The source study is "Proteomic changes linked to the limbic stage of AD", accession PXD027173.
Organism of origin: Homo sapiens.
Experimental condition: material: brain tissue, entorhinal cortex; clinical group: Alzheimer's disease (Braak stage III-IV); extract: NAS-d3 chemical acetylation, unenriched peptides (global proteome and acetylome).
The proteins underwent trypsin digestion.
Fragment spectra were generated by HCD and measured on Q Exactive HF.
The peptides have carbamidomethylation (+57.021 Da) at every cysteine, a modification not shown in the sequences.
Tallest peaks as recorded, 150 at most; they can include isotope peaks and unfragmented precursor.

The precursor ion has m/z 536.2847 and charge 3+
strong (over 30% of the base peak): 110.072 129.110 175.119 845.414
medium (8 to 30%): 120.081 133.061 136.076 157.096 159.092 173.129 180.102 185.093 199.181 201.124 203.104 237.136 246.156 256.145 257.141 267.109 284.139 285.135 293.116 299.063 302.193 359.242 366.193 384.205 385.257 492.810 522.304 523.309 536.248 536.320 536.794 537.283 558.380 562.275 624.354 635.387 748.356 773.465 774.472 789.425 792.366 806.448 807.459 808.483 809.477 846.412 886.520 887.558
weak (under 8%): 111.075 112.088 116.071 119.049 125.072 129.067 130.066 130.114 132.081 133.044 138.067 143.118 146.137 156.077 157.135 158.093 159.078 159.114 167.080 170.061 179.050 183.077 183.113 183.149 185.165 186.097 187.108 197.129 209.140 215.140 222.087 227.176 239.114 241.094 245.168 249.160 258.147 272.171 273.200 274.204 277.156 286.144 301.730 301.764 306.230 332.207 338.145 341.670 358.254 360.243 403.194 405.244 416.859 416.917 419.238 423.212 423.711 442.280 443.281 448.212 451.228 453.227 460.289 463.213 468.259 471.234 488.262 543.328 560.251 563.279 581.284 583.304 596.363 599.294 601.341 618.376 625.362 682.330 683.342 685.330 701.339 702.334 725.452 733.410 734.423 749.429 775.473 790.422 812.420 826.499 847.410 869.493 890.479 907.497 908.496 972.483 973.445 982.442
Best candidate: HFVSQTTGNLYIAR, 0.99
Calculated monoisotopic mass: 1605.8263 Da
Mass error: +3.7 ppm
Residues whose order the peaks leave open: H1-F2
Fragment annotation: [(110.072, "imm. H"), (111.075, "imm. H+i"), (112.088, "imm. R-NH3"), (120.081, "imm. F"), (136.076, "imm. Y"), (158.093, "y1-NH3"), (175.119, "y1"), (246.156, "y2"), (257.141, "a2"), (285.135, "b2"), (341.670, "b6-H2O^2"), (359.242, "y3"), (360.243, "y3+i"), (366.193, "b3-H2O"), (384.205, "b3"), (453.227, "b4-H2O"), (471.234, "b4"), (522.304, "y4"), (523.309, "y4+i"), (581.284, "b5-H2O"), (599.294, "b5"), (635.387, "y5"), (682.330, "b6-H2O"), (749.429, "y6"), (789.425, "y7-NH3"), (790.422, "y7-NH3+i"), (806.448, "y7"), (807.459, "y7+i"), (890.479, "y8-NH3"), (907.497, "y8"), (908.496, "y8+i")]